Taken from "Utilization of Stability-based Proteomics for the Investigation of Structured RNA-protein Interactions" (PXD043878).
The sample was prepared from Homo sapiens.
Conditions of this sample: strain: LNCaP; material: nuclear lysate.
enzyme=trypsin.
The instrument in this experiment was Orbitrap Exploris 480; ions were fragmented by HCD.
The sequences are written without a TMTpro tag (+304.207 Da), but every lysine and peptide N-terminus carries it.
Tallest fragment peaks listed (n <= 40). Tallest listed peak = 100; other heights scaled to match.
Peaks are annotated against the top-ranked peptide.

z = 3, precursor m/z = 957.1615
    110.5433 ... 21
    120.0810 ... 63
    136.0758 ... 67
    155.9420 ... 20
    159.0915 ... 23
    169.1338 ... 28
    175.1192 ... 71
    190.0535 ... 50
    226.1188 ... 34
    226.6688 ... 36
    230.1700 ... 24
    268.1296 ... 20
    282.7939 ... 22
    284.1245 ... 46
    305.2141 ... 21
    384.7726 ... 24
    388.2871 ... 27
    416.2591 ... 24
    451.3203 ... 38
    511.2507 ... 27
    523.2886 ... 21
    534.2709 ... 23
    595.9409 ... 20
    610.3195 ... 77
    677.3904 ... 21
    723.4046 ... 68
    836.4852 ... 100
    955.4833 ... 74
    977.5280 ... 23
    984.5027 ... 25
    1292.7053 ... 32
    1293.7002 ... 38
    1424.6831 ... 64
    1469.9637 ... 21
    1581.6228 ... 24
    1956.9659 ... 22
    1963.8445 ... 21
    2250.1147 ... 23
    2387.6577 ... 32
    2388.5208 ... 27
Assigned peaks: 159.0915 is imm W | 175.1192 is y1 | 284.1245 is int PGE | 305.2141 is tag ion | 416.2591 is y4 | 511.2507 is int PTSPQ | 523.2886 is b2 | 610.3195 is b3 | 723.4046 is b4 | 836.4852 is b5 | 955.4833 is y9 | 1424.6831 is y13
Interpretation: SMSLIPTSPQVPGEWPSPEELGAR
Est. probability: 90%
Modified residues: only the fixed ones | Molecular formula: C121[13C]7H202N30[15N]2O40S | Calculated monoisotopic mass: 2868.4652 Da | Precursor mass error: -0.9 ppm | Cleavages seen: 8 of 23 | From protein: Protein Smaug homolog 2 (SAMD4B, Q5PRF9) | Position in protein: 236-259 | Neutral mass: 2868.463 Da | Order taken from the database: S1-M2, P6-V11, P12-W15, P16-E20, L21-A23